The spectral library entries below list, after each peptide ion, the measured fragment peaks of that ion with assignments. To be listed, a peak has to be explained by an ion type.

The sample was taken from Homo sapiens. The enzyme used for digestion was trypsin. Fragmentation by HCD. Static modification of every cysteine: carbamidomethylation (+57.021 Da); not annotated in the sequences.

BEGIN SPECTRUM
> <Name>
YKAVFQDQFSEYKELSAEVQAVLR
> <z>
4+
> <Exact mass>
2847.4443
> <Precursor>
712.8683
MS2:
[120.081, 15] immonium F
[136.076, 7] immonium Y
[175.119, 16] y1
[201.087, 5] internal AE
[201.123, 4] internal LS
[228.134, 11] internal VQ
[244.092, 4] internal QD
[271.176, 6] y2-NH3
[276.134, 5] internal FQ
[288.119, 5] internal SAE
[288.203, 20] y2
[292.166, 15] b2
[293.688, 5] y5^2+
[343.222, 7] y6^2+
[363.202, 4] b3
[387.271, 28] y3
[391.160, 4] internal FQD
[458.308, 86] y4
[462.271, 12] b4
[569.342, 18] y5-NH3
[586.367, 100] y5
[609.341, 5] b5
[685.436, 33] y6
[737.396, 6] b6
[797.455, 3] y7-NH3
[814.479, 13] y7
[821.402, 4] b21^3+
[852.428, 12] b7
[861.460, 8] y15^2+
[873.413, 4] b14-H2O^2+
[882.415, 7] b14^2+
[885.517, 8] y8
[934.987, 7] y16^2+
[935.495, 9] y16^2+ M+1
[972.548, 12] y9
[973.971, 5] b16-NH3^2+
[980.486, 9] b8
[982.480, 8] b16^2+
[1008.984, 4] b17-H2O^2+
[1009.473, 5] b17-NH3^2+
[1017.996, 9] b17^2+
[1018.494, 13] b17^2+ M+1
[1073.510, 5] b18-H2O^2+
[1074.018, 7] b18-H2O^2+ M+1
[1082.518, 23] b18^2+
[1083.016, 33] b18^2+ M+1
[1127.540, 6] b9
[1132.043, 4] b19^2+
[1214.667, 5] y11
[1343.620, 4] b11
[1506.696, 6] b12
END SPECTRUM
Estimated confidence: 95%

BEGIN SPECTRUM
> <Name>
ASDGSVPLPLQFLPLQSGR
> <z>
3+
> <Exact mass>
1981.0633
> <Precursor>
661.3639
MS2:
[101.072, 8] immonium Q
[120.081, 44] immonium F
[131.081, 2] a2
[159.076, 3] b2
[175.118, 11] y1
[183.149, 20] internal PL-CO
[187.108, 9] internal SV
[211.144, 15] internal PL
[242.149, 4] internal LQ
[256.092, 4] b3-H2O
[260.086, 4] internal SDG
[319.170, 2] y3
[329.186, 14] y6^2+
[339.202, 24] internal PLQ
[400.145, 4] b5-H2O
[421.279, 4] internal PLPL
[447.229, 6] y4
[486.268, 6] internal PLQF
[499.216, 10] b6-H2O
[517.223, 5] b6
[549.338, 6] internal PLPLQ
[560.313, 5] y5
[599.352, 4] internal PLQFL
[628.358, 6] y11^2+
[640.338, 5] y6-NH3
[657.367, 100] y6
[696.408, 6] internal PLPLQF
[709.347, 6] b8-H2O
[727.358, 9] b8
[770.449, 14] y7
[917.522, 22] y8
[1045.574, 10] y9
[1047.543, 4] b11-H2O
[1065.543, 4] b11
END SPECTRUM
Estimated confidence: 99%